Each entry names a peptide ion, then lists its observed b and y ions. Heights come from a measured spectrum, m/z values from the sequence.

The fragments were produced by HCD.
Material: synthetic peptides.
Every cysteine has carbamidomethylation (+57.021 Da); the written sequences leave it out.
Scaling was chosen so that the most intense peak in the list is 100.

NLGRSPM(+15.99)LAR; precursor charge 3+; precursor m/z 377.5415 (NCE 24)
(175.119,4) (y(1))
(180.124,1) (y(3)++)
(228.134,3) (b(2))
(246.156,3) (y(2))
(302.168,2) (y(5)++)
(359.240,9) (y(3))
(423.734,3) (y(7)++)
(441.257,1) (b(4))
(443.234,2) (b(8)++)
(452.245,100) (y(8)++)
(506.276,1) (y(4))
(508.787,17) (y(9)++)
(603.328,1) (y(5))
(690.360,1) (y(6))

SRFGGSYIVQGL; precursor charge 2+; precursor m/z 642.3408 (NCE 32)
(132.102,16) (y(1))
(189.123,16) (y(2))
(244.140,1) (b(2))
(317.182,15) (y(3))
(378.177,6) (b(7)++)
(391.209,1) (b(3))
(416.250,3) (y(4))
(434.719,8) (b(8)++)
(484.253,1) (b(9)++)
(505.252,1) (b(5))
(576.793,6) (b(11)++)
(592.284,6) (b(6))
(755.347,62) (b(7))
(868.431,100) (b(8))
(967.500,66) (b(9))
(1095.558,18) (b(10))
(1152.580,5) (b(11))

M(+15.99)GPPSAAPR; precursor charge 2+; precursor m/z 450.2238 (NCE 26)
(175.119,1) (y(1))
(205.064,13) (b(2))
(272.172,6) (y(2))
(299.669,5) (y(6)++)
(302.117,8) (b(3))
(343.209,4) (y(3))
(348.195,100) (y(7)++)
(376.706,1) (y(8)++)
(399.170,1) (b(4))
(414.246,5) (y(4))
(486.202,1) (b(5))
(501.278,7) (y(5))
(557.239,1) (b(6))
(598.331,32) (y(6))
(628.276,1) (b(7))
(695.383,23) (y(7))
(752.405,12) (y(8))

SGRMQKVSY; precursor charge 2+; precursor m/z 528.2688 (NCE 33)
(182.081,81) (y(1))
(269.113,93) (y(2))
(301.162,11) (b(3))
(344.682,23) (b(6)++)
(368.182,4) (y(3))
(394.216,100) (b(7)++)
(432.202,12) (b(4))
(437.732,52) (b(8)++)
(560.261,51) (b(5))
(688.356,99) (b(6))
(787.424,64) (b(7))

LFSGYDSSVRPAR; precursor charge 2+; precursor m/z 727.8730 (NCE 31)
(175.119,32) (y(1))
(261.160,19) (b(2))
(343.209,24) (y(3))
(386.725,100) (y(7)++)
(554.281,9) (y(10)++)
(597.797,24) (y(11)++)
(671.331,18) (y(12)++)
(1112.537,18) (b(10))
(1280.627,9) (b(12))